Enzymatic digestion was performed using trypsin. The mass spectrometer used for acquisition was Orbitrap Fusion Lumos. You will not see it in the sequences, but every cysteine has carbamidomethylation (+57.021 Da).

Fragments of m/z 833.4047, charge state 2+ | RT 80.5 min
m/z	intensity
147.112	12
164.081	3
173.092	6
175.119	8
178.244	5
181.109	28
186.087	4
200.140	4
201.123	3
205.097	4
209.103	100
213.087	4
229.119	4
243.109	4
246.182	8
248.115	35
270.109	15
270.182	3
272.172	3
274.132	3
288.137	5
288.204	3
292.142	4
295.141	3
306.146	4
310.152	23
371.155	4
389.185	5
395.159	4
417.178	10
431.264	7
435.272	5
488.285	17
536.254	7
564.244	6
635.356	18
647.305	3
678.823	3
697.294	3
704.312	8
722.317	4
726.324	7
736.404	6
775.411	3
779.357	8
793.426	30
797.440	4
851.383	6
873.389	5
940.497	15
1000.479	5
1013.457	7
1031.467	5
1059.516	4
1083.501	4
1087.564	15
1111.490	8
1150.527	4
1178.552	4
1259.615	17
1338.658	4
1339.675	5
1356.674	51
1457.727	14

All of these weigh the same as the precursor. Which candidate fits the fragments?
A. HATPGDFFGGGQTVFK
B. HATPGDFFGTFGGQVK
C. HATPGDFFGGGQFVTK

B fits best.

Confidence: secure, 99%
Identified fragments: 147.112 [y1] | 173.092 [internal AT] | 181.109 [a2] | 186.087 [internal GQ] | 205.097 [internal FG] | 209.103 [b2] | 243.109 [internal GGQ] | 246.182 [y2] | 270.109 [internal PGD] | 288.137 [internal FGT-H2O] | 292.142 [b3-H2O] | 306.146 [internal FGT] | 310.152 [b3] | 371.155 [internal TPGD] | 417.178 [internal PGDF] | 431.264 [y4] | 488.285 [y5] | 635.356 [y6] | 726.324 [b7] | 736.404 [y7] | 775.411 [y8-H2O] | 793.426 [y8] | 873.389 [b8] | 940.497 [y9] | 1013.457 [b10-H2O] | 1031.467 [b10] | 1087.564 [y10] | 1259.615 [y12] | 1338.658 [y13-H2O] | 1356.674 [y13] | 1457.727 [y14]